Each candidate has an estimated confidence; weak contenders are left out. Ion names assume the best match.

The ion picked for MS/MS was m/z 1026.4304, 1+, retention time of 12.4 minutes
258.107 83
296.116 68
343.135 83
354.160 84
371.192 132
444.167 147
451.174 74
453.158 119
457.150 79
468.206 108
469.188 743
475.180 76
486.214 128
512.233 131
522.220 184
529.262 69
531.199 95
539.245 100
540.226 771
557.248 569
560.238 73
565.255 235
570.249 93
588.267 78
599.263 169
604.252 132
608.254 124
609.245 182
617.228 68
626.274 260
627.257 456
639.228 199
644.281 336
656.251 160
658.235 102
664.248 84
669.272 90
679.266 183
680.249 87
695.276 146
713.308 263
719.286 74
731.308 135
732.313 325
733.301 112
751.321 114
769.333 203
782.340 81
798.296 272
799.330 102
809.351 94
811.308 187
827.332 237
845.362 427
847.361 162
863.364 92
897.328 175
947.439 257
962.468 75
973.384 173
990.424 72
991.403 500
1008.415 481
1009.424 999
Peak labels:
296.116 → y2
656.251 → y6
769.333 → y7
258.107 → b2
371.192 → b3
486.214 → b4
557.248 → b5
644.281 → b6
731.308 → b7
845.362 → b8
453.158 → y4-NH3
639.228 → y6-NH3
751.321 → y7-H2O
468.206 → b4-H2O
469.188 → b4-NH3
539.245 → b5-H2O
540.226 → b5-NH3
626.274 → b6-H2O
627.257 → b6-NH3
713.308 → b7-H2O
827.332 → b8-H2O
529.262 → a5
1008.415 → precursor-H2O
1009.424 → precursor-NH3
Suggested sequence: QEIDASSNY
Reliability: 99%
Error: -6.9 ppm | Bond coverage: 7 of 8 | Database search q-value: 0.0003 | Taxon: Homo sapiens | Neutral mass: 1025.423 Da

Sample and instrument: Source species: Homo sapiens. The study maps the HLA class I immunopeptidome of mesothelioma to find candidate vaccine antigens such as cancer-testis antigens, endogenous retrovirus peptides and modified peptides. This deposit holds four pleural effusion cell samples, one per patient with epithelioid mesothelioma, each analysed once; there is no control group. Conditions of this sample: material: pleural effusion cells; clinical group: epithelioid malignant pleural mesothelioma; extract: HLA class I peptides (W6/32 immunoprecipitation). Digestion enzyme: none used. The experiment used Bruker Daltonics timsTOF series as its mass spectrometer.